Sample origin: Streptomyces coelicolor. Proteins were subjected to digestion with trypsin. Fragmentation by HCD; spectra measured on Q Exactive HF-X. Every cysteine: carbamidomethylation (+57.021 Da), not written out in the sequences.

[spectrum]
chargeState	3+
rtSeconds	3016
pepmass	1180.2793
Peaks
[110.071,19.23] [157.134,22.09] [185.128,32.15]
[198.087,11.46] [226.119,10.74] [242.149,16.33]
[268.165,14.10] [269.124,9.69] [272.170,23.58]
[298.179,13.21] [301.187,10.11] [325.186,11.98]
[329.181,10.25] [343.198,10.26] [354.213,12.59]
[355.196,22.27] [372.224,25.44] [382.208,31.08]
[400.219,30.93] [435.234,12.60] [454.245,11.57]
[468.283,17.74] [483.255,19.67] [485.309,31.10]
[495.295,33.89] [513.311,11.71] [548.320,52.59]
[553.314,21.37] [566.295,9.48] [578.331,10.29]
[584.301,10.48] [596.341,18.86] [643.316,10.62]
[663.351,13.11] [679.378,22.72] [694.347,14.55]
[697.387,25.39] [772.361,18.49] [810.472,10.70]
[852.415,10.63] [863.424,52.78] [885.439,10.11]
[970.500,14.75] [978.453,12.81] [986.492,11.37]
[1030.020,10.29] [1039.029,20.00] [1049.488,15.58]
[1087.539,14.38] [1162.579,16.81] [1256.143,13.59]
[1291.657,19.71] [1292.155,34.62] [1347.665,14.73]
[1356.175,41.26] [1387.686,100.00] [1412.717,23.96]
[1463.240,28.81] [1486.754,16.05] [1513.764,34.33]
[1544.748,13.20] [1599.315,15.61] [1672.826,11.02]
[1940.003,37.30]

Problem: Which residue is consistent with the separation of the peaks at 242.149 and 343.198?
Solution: The gap equals 101.049 and corresponds to threonine (T), which has a residue mass of 101.048.

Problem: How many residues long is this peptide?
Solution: 32 residues long.

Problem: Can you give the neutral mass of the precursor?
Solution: By the relation M = (m/z − 1.00728) × 3, M is 3537.816 Da.

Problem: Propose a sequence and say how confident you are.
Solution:
1. LAGTGLTTIEATSFVHPK(ac)WVPQLADAEDLYPR (prob. 99%)

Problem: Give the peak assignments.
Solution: imm. H at 110.071, a2 at 157.134, b2 at 185.128, int PQ at 226.119, b3 at 242.149, int PK(ac) at 268.165, y2 at 272.170, b4-H2O at 325.186, int GTGL at 329.181, b4 at 343.198, a5 at 372.224, b5-H2O at 382.208, b5 at 400.219, y3 at 435.234, int PK(ac)W at 454.245, b6-H2O at 495.295, y4 at 548.320, int PK(ac)WV at 553.314, b7-H2O at 596.341, y5 at 663.351, y12^2 at 694.347, b8-H2O at 697.387, b9-H2O at 810.472, y7 at 863.424, y16^2 at 970.500, y8 at 978.453, y17-H2O^2 at 1030.020, y17^2 at 1039.029, y9 at 1049.488, y10 at 1162.579, y21^2 at 1256.143, y22^2 at 1291.657, y22^2 M+1 at 1292.155, y23-NH3^2 at 1347.665, y23^2 at 1356.175, y12 at 1387.686, y24^2 at 1412.717, y25^2 at 1463.240, y13 at 1486.754, y26^2 at 1513.764, y14 at 1672.826, y16 at 1940.003

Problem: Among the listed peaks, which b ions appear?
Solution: b2, b3, b4 and b5.

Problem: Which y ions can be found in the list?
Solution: y2, y3, y4, y5, y7, y8, y9, y10, y12, y13, y14, y16, y17, y21, y22, y23, y24, y25 and y26.

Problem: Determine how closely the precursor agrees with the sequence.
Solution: The error is +0.5 ppm, given a calculated m/z of 1180.2787.